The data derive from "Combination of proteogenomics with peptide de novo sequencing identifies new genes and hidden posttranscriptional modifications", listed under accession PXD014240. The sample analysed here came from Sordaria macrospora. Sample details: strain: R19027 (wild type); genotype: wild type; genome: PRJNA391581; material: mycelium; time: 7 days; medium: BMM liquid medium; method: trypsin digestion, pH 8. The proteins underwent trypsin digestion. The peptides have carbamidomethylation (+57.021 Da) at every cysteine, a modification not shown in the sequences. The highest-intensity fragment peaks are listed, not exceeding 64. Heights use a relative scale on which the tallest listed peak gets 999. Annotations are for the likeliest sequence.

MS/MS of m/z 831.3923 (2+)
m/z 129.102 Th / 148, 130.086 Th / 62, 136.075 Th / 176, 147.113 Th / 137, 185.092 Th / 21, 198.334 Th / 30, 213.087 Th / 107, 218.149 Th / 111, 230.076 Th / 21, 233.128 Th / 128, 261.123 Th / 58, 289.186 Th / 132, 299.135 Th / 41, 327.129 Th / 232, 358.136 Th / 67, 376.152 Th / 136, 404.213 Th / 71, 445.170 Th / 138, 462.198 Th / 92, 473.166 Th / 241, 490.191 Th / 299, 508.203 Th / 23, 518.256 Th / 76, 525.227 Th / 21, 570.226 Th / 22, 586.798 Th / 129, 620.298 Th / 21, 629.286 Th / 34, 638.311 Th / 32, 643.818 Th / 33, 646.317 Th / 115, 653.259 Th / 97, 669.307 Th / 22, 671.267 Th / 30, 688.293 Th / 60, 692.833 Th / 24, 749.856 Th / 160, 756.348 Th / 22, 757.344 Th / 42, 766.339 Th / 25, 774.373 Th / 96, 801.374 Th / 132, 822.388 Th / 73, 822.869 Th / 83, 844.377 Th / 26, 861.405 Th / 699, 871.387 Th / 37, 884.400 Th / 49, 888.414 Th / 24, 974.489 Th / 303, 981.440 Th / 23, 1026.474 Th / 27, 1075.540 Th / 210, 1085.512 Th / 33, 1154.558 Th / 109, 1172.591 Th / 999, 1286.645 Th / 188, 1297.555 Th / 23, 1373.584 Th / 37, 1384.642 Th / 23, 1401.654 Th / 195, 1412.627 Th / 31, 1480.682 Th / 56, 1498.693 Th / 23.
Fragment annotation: 147.113: y1; 218.149: y2; 289.186: y3; 404.213: y4; 518.256: y5; 646.317: y6; 774.373: y7; 861.405: y8; 974.489: y9; 1075.540: y10; 1172.591: y11; 586.798: y11++; 1286.645: y12; 643.818: y12++; 1401.654: y13; 1498.693: y14; 749.856: y14++; 261.123: b2; 376.152: b3; 490.191: b4; 688.293: b6; 801.374: b7; 888.414: b8; 1373.584: b12; 129.102: y1-H2O; 130.086: y1-NH3; 629.286: y6-NH3; 757.344: y7-NH3; 844.377: y8-NH3; 1384.642: y13-NH3; 1480.682: y14-H2O; 358.136: b3-H2O; 473.166: b4-NH3; 570.226: b5-NH3; 671.267: b6-NH3; 871.387: b8-NH3; 233.128: a2; 462.198: a4; 822.388: precursor-H2O++; 822.869: precursor-NH3++; 185.092: internal PD-CO; 213.087: internal PD; 230.076: internal DN; 327.129: internal PDN; 525.227: internal PDNPT; 638.311: internal PDNPTL; 136.075: immonium Y
Sequence: YPDNPTLSQQNDAAK 0.99
Modifications: none
Molecular formula: C70H108N20O27
Monoisotopic mass: 1660.7693 Da
Error: +0.5 ppm
Explained intensity: 89%
Bonds covered: 14 of 14
Source protein: Uncharacterized protein (SMACR_03284, A0A8S9A0A7)
Location: 55-69
Organism: Sordaria macrospora
Order not shown by the fragments: none